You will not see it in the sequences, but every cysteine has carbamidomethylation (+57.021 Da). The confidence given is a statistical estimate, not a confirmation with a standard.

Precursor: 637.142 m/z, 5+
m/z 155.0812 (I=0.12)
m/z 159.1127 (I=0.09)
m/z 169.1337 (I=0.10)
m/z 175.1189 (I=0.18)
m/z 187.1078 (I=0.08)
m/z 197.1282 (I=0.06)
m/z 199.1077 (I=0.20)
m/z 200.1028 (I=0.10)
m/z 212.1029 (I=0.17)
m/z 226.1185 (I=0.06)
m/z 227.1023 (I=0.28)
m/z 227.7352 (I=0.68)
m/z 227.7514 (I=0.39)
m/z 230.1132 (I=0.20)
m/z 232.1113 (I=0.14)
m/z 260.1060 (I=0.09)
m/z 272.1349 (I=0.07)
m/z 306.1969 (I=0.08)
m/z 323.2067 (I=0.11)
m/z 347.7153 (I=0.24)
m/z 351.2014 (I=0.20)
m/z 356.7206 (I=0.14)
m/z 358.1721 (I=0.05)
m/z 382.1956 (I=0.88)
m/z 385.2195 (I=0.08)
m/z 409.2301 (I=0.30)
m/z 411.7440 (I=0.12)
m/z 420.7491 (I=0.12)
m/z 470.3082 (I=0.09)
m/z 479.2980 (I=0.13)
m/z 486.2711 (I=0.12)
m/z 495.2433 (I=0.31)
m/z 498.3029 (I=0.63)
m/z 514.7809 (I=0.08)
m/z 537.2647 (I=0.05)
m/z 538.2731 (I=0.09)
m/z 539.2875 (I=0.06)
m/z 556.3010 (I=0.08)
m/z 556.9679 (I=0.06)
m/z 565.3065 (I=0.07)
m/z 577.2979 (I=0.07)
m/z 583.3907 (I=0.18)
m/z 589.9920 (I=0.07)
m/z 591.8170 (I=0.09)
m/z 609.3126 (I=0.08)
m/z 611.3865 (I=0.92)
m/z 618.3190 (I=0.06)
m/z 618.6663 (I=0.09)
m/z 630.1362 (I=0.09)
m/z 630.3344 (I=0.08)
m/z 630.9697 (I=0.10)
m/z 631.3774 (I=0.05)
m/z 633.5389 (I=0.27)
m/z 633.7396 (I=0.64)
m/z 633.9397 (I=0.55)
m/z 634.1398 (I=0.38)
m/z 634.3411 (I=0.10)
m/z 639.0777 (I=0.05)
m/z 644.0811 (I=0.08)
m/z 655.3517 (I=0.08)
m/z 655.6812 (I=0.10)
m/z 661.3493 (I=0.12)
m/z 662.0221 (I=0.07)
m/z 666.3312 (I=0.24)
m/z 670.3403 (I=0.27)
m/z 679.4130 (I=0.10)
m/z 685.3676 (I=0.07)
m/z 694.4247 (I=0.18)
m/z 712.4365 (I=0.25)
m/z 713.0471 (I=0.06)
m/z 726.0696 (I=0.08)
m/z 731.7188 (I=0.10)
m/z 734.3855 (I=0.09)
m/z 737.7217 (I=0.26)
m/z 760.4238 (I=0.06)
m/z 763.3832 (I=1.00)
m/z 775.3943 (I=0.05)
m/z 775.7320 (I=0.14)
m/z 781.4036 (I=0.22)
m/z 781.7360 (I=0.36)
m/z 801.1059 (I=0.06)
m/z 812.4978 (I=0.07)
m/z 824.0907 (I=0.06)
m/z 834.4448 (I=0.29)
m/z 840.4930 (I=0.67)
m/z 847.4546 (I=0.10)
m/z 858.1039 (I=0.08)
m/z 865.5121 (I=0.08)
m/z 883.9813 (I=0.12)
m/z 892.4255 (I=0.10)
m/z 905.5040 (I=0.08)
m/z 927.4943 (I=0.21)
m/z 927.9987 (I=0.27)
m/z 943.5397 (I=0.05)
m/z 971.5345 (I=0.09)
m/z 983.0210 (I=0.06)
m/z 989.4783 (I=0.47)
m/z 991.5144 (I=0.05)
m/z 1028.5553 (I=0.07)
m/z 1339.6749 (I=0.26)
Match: RDILITQMGTAQSVSLKPGPVPEPGAEPHR
P(correct): 99%
Calculated monoisotopic mass: 3180.6714 Da
Explained intensity: 81%
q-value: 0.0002
Observed mass: 3180.674 Da
Assigned peaks: 763.3832 -> y(7); 611.3865 -> b(5); 382.1956 -> y(7) 2+; 840.4930 -> b(7); 633.7396 -> precursor-NH3 5+; 498.3029 -> b(4); 633.9397 -> precursor-NH3 5+ 13C; 989.4783 -> y(9); 634.1398 -> precursor-NH3 5+ 13C2; 781.7360 -> y(23) 3+ 13C; 495.2433 -> y(9) 2+; 409.2301 -> y(3); 834.4448 -> y(16) 2+; 227.1023 -> PE internal; 633.5389 -> precursor-H2O 5+; 927.9987 -> y(18) 2+ 13C; 670.3403 -> y(13) 2+; 1339.6749 -> y(13); 737.7217 -> y(22) 3+; 712.4365 -> b(6); 666.3312 -> y(6); 347.7153 -> b(6)-H2O 2+; 781.4036 -> y(23) 3+; 927.4943 -> y(18) 2+; 351.2014 -> PGPV internal; 199.1077 -> PE-CO internal; 230.1132 -> TQ internal; 175.1189 -> y(1); 694.4247 -> b(6)-H2O; 583.3907 -> a(5); 212.1029 -> TQ-H2O internal; 356.7206 -> b(6) 2+; 232.1113 -> QM-CO internal; 155.0812 -> PG internal; 486.2711 -> b(8) 2+; 411.7440 -> b(7)-H2O 2+; 883.9813 -> y(17) 2+; 661.3493 -> y(19) 3+; 420.7491 -> b(7) 2+; 169.1337 -> PV-CO internal; 634.3411 -> precursor-NH3 5+ 13C3; 200.1028 -> AQ internal; 892.4255 -> y(8); 538.2731 -> y(4); 260.1060 -> QM internal; 971.5345 -> b(8); 618.6663 -> y(18) 3+; 734.3855 -> y(14) 2+; 470.3082 -> a(4); 591.8170 -> b(11)-H2O 2+; 159.1127 -> SV-CO internal; 556.3010 -> b(10)-H2O 2+; 306.1969 -> b(5) 2+; 385.2195 -> b(3); 609.3126 -> y(5); 514.7809 -> b(9) 2+; 187.1078 -> SV internal; 812.4978 -> a(7); 565.3065 -> b(10) 2+; 272.1349 -> b(2); 1028.5553 -> b(9); 577.2979 -> PGPVPE internal; 824.0907 -> y(24) 3+; 197.1282 -> PV internal; 983.0210 -> y(19)-NH3 2+; 226.1185 -> PGA internal; 358.1721 -> GTAQ internal; 943.5397 -> a(8)

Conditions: Digested with trypsin. Fragmented using HCD.